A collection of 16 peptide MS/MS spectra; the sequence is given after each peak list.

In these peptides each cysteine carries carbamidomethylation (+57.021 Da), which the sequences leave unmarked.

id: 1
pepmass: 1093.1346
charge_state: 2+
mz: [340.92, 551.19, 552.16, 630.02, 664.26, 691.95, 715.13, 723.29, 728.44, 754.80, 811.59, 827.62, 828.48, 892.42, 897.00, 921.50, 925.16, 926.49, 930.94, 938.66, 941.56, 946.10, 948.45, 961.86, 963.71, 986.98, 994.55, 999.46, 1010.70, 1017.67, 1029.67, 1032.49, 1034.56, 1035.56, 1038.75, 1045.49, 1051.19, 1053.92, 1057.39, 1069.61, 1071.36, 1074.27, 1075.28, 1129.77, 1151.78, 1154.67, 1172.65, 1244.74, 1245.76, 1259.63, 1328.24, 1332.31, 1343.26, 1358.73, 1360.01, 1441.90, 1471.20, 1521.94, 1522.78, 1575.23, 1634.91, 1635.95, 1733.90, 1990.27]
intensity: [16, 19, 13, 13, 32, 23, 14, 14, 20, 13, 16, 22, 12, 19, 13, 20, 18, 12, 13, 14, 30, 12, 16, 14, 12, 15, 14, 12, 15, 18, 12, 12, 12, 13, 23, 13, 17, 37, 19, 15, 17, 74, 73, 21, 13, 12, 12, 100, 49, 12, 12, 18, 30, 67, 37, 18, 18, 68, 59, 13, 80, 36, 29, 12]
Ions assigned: b6 (551.19), b7 (664.26), b8 (827.62), b8 13C (828.48), y8 (921.50), b9 (941.56), y9-NH3 (1017.67), y9 (1034.56), b10 (1038.75), b11 (1151.78), y11 (1244.74), y11 13C (1245.76), y12 (1358.73), y13 (1521.94), y13 13C (1522.78), y14 (1634.91), y14 13C (1635.95), y15 (1733.90)
Match: VPVVGVIYNPILNELFTAVK, probability 90%

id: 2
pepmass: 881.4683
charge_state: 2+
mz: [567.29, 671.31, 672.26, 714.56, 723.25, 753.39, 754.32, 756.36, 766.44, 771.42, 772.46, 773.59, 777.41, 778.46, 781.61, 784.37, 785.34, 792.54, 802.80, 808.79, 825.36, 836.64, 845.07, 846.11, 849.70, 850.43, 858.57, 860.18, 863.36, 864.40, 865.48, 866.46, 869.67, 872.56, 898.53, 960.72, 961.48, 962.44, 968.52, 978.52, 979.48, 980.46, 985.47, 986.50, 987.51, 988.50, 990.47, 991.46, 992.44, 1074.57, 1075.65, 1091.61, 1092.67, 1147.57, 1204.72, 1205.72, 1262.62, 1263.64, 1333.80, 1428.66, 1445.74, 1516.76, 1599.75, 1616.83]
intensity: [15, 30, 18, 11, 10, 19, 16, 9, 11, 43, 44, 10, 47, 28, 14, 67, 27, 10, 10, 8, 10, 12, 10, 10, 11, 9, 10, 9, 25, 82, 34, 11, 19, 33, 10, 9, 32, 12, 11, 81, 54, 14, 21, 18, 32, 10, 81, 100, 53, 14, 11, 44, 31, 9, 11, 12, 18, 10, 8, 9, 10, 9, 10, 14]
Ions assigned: y5 (567.29), b6 (671.31), a7 (756.36), b7-H2O (766.44), y7 (777.41), y7 13C (778.46), y14++ (781.61), b7 (784.37), b7 13C (785.34), y15++ (846.11), y8 (864.40), y8 13C (865.48), prec-H2O++ (872.56), b8 (898.53), y9-NH3 (961.48), y9-NH3 13C (962.44), b9-NH3 (968.52), y9 (978.52), y9 13C (979.48), b9 (985.47), y10-NH3 (1074.57), y10-NH3 13C (1075.65), y10 (1091.61), y10 13C (1092.67), y11 (1204.72), y12 (1333.80), b13-NH3 (1428.66), b13 (1445.74), b14 (1516.76)
Match: AEVEELLNSPLSYAVK, probability 99%

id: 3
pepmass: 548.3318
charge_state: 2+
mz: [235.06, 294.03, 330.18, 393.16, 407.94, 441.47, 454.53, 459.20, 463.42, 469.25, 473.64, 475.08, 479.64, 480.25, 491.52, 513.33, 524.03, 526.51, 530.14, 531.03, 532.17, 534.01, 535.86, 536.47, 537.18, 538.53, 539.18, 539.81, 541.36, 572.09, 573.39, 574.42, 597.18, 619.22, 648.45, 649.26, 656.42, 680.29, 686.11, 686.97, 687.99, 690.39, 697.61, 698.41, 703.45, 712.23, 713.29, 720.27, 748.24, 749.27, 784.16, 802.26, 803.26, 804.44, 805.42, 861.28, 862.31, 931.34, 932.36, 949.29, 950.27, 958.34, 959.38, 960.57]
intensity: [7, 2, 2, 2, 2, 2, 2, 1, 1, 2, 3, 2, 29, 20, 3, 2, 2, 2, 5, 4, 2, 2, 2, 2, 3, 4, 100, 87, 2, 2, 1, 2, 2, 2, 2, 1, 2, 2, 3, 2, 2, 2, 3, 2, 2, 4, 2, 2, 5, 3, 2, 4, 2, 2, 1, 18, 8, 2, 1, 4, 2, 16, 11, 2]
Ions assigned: b2 (235.06), y2 (294.03), b3-H2O (330.18), y8++ (479.64), prec-H2O++ (539.18), y5 (619.22), y6 (748.24), y6 13C (749.27), b7 (802.26), b7 13C (803.26), y7 (861.28), y7 13C (862.31), b8 (949.29), b8 13C (950.27), y8 (958.34), y8 13C (959.38)
Match: HPLELLVFK, probability 99%

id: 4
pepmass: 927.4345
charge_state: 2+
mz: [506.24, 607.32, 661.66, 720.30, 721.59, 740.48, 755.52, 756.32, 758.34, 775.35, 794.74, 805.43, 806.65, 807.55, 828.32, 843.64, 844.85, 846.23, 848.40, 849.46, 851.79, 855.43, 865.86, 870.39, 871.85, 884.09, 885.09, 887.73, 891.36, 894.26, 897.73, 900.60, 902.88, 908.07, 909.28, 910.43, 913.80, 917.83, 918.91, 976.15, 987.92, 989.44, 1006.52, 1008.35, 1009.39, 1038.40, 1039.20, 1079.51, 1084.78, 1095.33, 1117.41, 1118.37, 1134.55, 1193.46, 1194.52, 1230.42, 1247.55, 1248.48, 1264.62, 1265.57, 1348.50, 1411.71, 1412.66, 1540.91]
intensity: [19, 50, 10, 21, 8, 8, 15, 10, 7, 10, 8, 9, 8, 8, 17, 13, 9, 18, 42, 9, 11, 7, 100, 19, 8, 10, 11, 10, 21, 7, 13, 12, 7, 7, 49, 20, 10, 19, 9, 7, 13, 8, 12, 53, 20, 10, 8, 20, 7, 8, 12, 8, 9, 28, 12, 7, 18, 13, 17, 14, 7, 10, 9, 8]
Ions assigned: y4 (506.24), y5 (607.32), y6 (720.30), b7-NH3 (758.34), b7 (775.35), b8-H2O (828.32), b8 (846.23), y8 (848.40), y8 13C (849.46), b9-NH3 (989.44), b9 (1006.52), y9 (1008.35), y9 13C (1009.39), y10 (1079.51), b11-NH3 (1117.41), b11-NH3 13C (1118.37), b11 (1134.55), y11 (1193.46), y11 13C (1194.52), b12-NH3 (1230.42), b12 (1247.55), b12 13C (1248.48), y12 (1264.62), y12 13C (1265.57), b13 (1348.50), y13 (1411.71), y13 13C (1412.66)
Match: EALEFANACGAITTTER, probability 99%

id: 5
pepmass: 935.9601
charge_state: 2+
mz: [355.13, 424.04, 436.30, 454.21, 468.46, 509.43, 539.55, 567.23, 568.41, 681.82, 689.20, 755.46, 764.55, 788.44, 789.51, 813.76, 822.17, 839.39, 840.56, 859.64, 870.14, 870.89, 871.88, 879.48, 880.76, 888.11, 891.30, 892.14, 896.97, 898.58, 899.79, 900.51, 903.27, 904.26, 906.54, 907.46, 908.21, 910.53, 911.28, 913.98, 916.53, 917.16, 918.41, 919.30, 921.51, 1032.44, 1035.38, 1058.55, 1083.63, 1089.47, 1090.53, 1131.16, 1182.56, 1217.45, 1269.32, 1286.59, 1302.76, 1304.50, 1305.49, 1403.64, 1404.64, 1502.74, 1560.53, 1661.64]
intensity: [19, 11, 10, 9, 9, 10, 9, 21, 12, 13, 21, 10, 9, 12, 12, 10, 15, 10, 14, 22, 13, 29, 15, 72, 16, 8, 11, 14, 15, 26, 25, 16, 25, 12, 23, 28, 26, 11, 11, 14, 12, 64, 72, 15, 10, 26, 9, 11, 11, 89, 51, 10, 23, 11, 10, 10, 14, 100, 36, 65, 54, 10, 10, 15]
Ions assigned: b6 (567.23), y6 (689.20), y7 (788.44), b9 (839.39), y17++ (879.48), y8 (903.27), y8 13C (904.26), y9 (1032.44), y10 (1089.47), y10 13C (1090.53), b12 (1182.56), y11 (1217.45), y12 (1304.50), y12 13C (1305.49), y13 (1403.64), y13 13C (1404.64), y14 (1502.74)
Match: IPTGVVSQGEDVNEAAER, probability 99%

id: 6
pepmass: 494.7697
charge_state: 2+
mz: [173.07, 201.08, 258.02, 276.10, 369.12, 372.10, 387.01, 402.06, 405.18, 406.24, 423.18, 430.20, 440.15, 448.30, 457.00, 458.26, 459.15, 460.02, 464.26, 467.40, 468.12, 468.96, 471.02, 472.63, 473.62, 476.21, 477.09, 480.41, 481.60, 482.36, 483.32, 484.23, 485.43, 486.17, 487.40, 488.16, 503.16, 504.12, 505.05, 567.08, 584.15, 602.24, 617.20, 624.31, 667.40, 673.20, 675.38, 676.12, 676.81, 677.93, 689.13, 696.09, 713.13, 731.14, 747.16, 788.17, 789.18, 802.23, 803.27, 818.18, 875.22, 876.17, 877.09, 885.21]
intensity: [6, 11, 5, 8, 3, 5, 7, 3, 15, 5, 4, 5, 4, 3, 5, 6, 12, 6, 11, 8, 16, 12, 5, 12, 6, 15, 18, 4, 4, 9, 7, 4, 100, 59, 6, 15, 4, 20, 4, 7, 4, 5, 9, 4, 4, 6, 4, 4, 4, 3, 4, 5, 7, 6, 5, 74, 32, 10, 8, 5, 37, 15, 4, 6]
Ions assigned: a2 (173.07), b2 (201.08), y2 (276.10), b4 (372.10), y3-H2O (387.01), y3 (405.18), y3 13C (406.24), b5-NH3 (468.12), prec-H2O++ (485.43), y4 (504.12), y4 13C (505.05), b6 (584.15), y5 (617.20), y6 (731.14), y7 (788.17), y7 13C (789.18), y8 (875.22), y8 13C (876.17)
Match: LSGNLVEEK, probability 99%

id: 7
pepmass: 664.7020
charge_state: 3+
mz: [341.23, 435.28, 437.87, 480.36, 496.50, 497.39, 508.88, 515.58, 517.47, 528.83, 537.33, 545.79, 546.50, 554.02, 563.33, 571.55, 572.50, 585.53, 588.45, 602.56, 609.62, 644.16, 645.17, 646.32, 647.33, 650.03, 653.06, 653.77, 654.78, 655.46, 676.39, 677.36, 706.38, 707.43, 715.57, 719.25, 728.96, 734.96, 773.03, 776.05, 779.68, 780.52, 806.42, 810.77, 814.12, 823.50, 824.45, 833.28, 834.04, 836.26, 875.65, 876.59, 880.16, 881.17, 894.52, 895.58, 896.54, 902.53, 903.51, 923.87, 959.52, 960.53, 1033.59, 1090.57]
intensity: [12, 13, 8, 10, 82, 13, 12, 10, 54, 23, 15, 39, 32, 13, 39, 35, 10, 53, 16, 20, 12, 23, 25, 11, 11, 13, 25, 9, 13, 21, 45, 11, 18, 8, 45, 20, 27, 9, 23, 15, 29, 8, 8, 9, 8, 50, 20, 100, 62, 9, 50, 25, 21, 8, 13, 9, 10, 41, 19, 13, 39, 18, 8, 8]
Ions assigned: y4 (435.28), b10++ (480.36), y9++ (517.47), b11++ (528.83), y10++ (545.79), y5 (563.33), b12++ (585.53), y12++ (644.16), b13-H2O++ (650.03), y6 (676.39), y6 13C (677.36), b7 (706.38), b7 13C (707.43), b14++ (715.57), b15++ (779.68), y7-NH3 (806.42), y7 (823.50), y7 13C (824.45), b17++ (880.16), y17++ (896.54), b9 (902.53), b9 13C (903.51), b10 (959.52), b10 13C (960.53), y9 (1033.59), y10 (1090.57)
Match: AEGVHVLPVGPLFLQNSSK, probability 99%

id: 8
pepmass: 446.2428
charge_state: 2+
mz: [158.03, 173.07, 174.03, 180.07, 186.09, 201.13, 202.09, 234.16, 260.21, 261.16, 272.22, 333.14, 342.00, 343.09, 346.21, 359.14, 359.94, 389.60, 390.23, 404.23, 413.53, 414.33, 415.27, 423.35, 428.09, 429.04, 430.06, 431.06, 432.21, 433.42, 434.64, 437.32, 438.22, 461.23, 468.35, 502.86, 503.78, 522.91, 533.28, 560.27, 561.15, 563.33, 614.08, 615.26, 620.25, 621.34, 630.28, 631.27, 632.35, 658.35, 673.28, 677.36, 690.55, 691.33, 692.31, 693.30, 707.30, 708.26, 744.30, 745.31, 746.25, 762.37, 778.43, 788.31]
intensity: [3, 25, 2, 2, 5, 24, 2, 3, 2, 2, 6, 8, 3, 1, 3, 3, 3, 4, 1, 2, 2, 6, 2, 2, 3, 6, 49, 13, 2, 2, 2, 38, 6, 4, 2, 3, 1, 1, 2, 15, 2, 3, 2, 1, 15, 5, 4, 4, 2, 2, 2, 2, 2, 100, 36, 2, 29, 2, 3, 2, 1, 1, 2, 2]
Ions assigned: a2 (173.07), b2 (201.13), y2 (234.16), b3 (272.22), y3 (333.14), y7++ (346.21), b4 (359.14), prec-H2O++ (437.32), y5 (533.28), y6 (620.25), y6 13C (621.34), a7 (630.28), y7 (691.33), y7 13C (692.31), b8 (745.31), b8 13C (746.25)
Match: SLASEAVSK, probability 98%

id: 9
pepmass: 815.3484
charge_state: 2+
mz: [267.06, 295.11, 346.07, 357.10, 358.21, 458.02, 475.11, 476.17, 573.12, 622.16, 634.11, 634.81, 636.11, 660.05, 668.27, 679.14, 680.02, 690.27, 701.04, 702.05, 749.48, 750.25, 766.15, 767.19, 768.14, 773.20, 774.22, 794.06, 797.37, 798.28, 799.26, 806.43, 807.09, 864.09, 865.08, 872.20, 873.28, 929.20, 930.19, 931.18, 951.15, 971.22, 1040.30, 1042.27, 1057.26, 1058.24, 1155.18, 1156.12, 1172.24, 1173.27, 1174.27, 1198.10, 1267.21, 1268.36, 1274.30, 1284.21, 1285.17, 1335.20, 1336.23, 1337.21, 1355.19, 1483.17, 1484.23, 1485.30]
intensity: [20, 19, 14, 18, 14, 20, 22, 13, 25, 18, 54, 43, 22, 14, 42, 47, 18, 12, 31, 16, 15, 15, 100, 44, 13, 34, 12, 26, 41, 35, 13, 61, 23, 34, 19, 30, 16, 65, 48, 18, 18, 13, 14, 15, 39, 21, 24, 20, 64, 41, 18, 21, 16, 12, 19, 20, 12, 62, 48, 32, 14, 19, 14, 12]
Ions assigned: y3 (346.07), b3 or y4-NH3 (458.02), y4 (475.11), b4 (573.12), y5 (622.16), y11++ (668.27), y6 (679.14), y6 13C (680.02), b5 (701.04), b5 13C (702.05), y7 (766.15), y7 13C (767.19), prec-H2O++ (806.43), b6 (864.09), b6 13C (865.08), y8 (929.20), y8 13C (930.19), b7 (951.15), y9-NH3 (1040.30), y9 (1057.26), y9 13C (1058.24), b9 (1155.18), b9 13C (1156.12), y10 (1172.24), y10 13C (1173.27), b10-NH3 (1267.21), b10-NH3 13C (1268.36), b10 (1284.21), b10 13C (1285.17), y11 (1335.20), y11 13C (1336.23), b11 (1355.19)
Match: MYYDQYSGFEAQK, probability 99%

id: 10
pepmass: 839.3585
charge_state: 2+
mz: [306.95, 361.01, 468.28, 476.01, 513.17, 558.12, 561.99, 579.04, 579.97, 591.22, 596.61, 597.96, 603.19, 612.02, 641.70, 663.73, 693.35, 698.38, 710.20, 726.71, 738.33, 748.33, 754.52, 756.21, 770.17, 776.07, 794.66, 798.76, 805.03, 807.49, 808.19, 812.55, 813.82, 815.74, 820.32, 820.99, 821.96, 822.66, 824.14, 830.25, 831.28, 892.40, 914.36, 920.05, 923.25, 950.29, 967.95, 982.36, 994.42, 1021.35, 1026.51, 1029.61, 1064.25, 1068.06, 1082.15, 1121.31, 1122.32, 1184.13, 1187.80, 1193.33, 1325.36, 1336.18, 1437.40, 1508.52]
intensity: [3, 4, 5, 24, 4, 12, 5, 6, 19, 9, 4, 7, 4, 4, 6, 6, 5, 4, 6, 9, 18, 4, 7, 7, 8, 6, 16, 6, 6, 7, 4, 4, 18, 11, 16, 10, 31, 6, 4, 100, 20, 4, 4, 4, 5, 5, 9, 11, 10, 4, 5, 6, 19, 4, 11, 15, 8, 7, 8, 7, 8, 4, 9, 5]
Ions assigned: y3 (361.01), y4 (476.01), b5-NH3 (579.04), y5 (591.22), b6 (710.20), y12++ (726.71), y6 (738.33), b7-H2O or y7-H2O (820.99), prec-H2O++ (830.25), b8-NH3 (923.25), y8-H2O (950.29), y8 (967.95), y9-H2O (1064.25), y9 (1082.15), y10-NH3 (1193.33)
Match: QPQNQNETFDDEGR, probability 99%

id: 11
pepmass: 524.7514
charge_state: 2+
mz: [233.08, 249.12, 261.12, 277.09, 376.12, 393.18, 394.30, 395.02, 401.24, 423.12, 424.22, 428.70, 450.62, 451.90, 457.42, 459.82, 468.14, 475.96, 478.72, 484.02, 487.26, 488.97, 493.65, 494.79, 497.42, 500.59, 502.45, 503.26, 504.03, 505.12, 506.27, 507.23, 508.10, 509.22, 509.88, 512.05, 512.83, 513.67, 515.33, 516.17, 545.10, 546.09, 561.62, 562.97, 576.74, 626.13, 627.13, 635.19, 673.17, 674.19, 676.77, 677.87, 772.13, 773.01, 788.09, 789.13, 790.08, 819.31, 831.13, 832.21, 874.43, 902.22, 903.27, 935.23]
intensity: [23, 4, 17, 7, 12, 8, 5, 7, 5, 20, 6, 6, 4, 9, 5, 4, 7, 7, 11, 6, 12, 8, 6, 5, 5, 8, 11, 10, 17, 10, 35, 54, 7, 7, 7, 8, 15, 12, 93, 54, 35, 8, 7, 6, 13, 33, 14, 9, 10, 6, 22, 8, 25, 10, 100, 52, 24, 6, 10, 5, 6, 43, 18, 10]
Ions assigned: a2 (233.08), b2 (261.12), b3 (376.12), y8++ (468.14), b4 (504.03), prec-H2O++ (515.33), y5 (545.10), y5 13C (546.09), y6 (673.17), y7 (788.09), y7 13C (789.13), b7 (831.13), b7 13C (832.21), b8 (902.22), b8 13C (903.27), y8 (935.23)
Match: IFDQPDDAK, probability 98%

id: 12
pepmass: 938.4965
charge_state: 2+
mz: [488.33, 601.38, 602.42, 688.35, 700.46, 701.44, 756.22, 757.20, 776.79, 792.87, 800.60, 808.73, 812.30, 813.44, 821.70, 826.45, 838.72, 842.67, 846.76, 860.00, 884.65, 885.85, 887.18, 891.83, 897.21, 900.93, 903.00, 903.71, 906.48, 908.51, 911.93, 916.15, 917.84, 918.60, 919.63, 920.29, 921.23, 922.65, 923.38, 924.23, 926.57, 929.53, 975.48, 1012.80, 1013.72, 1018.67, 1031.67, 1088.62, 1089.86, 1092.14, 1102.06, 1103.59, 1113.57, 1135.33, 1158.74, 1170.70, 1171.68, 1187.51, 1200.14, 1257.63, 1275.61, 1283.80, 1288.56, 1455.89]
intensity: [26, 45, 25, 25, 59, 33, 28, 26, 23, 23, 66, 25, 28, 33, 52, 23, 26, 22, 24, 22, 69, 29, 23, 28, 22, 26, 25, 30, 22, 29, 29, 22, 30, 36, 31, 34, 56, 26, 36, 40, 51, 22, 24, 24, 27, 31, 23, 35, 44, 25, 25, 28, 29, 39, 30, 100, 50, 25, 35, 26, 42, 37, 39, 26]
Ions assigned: y4 (488.33), y5 (601.38), b7-H2O (688.35), y6 (700.46), y6 13C (701.44), y15++ (792.87), y7 (813.44), y16++ (821.70), y8 (884.65), y8 13C (885.85), y17++ (903.00), prec-H2O++ (929.53), b10-NH3 (975.48), y10 (1113.57), y11 (1170.70), y11 13C (1171.68), b13-H2O (1257.63), b13 (1275.61), y12 (1283.80), y14 (1455.89)
Match: AYGEGDLGTQALVLALER, probability 99%

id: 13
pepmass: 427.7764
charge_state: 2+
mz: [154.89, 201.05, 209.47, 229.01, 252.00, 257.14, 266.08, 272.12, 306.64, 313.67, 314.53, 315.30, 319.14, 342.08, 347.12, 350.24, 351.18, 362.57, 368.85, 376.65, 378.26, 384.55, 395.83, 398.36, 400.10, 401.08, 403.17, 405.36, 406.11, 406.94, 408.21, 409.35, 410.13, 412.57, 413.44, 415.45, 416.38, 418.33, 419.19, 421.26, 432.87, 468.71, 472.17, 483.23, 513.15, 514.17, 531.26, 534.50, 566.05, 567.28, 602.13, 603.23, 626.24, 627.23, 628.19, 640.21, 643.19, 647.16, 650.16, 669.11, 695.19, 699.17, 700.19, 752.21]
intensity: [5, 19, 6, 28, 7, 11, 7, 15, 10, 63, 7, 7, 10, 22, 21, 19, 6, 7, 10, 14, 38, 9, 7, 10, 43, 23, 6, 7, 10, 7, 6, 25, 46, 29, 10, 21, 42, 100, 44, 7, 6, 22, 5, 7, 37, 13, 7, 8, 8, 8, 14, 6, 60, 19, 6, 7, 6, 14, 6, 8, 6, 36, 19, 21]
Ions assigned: a2 (201.05), b2 (229.01), y4++ (257.14), y2 (272.12), y5++ (313.67), b3 (342.08), y6++ (378.26), y3 (400.10), prec-H2O++ (418.33), y4 (513.15), y4 13C (514.17), y5 (626.24), y5 13C (627.23)
Match: VELLKPR, probability 95%

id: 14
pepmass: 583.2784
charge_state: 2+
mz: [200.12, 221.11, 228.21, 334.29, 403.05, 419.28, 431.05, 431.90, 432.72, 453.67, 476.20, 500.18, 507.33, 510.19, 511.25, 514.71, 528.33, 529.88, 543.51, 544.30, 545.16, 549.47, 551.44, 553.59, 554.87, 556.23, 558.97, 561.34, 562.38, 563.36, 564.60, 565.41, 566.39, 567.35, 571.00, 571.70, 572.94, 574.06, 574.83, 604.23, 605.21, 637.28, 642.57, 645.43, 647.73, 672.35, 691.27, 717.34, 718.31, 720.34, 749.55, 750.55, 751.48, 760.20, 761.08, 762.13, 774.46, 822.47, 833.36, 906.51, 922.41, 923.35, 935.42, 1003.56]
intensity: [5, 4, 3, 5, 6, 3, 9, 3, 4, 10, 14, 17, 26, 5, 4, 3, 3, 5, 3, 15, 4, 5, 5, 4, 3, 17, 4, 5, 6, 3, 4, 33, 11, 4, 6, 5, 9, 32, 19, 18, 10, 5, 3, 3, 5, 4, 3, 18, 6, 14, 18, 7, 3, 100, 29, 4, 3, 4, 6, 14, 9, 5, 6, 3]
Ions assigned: b4-H2O (431.05), b4-H2O 13C (431.90), y4 (476.20), b5-H2O (544.30), b5-H2O 13C (545.16), b5 (562.38), prec-H2O++ (574.06), y5 (604.23), b6-H2O (672.35), y6 (717.34), y6 13C (718.31), y8 (935.42)
Match: ETAFLQDADR, probability 99%

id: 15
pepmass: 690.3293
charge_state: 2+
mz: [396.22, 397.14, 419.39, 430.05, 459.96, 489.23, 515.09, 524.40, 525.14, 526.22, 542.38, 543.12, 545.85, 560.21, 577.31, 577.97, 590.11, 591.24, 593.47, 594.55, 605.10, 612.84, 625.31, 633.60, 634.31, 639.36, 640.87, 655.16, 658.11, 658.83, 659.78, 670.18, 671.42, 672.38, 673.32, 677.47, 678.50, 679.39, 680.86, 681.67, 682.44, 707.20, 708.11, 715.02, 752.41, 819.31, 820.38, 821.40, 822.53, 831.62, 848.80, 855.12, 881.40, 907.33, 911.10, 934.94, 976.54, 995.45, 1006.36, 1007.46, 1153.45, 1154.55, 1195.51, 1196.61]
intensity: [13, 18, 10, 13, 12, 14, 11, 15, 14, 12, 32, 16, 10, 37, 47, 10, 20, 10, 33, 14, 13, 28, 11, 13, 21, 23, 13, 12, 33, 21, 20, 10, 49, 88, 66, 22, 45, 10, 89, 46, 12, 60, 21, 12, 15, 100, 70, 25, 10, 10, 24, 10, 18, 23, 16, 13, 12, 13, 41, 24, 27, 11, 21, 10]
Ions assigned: b4 (489.23), b5 (560.21), y10++ (577.31), y6 (707.20), y6 13C (708.11), y7 (820.38), y7 13C (821.40), y9 (1006.36), y9 13C (1007.46), y10 (1153.45), y10 13C (1154.55)
Match: ILM(+15.99)DAINDESSR, probability 99%

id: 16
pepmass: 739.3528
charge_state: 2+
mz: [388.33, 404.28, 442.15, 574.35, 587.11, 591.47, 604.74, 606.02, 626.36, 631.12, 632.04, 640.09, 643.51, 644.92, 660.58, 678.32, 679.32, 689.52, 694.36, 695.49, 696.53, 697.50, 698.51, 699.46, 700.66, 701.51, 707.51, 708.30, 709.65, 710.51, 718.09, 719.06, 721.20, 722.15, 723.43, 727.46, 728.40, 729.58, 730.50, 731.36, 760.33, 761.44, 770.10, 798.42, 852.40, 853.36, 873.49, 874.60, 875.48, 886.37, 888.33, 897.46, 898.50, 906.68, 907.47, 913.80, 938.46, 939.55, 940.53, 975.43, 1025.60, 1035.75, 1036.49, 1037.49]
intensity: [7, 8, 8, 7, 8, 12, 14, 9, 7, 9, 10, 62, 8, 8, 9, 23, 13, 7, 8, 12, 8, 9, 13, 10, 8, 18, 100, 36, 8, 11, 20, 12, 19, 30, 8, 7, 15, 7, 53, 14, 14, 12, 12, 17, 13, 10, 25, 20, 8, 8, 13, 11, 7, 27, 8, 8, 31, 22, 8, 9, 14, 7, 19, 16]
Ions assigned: y4 (404.28), b3 (442.15), y6 (574.35), b4-H2O (587.11), y12++ (644.92), b5 (718.09), b5 13C (719.06), prec-H2O++ (730.50), y8 (760.33), y9 (873.49), b7-H2O (886.37), b8 (975.43), y10 (1036.49), y10 13C (1037.49)
Match: (+42.01)-M(+15.99)DHYLSVAVDAAK, probability 99%

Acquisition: The sample was taken from Ceratopteris richardii. The digesting enzyme was trypsin. Instrument | Orbitrap Fusion. Fragments were measured at unit resolution, so match them within 0.5 m/z.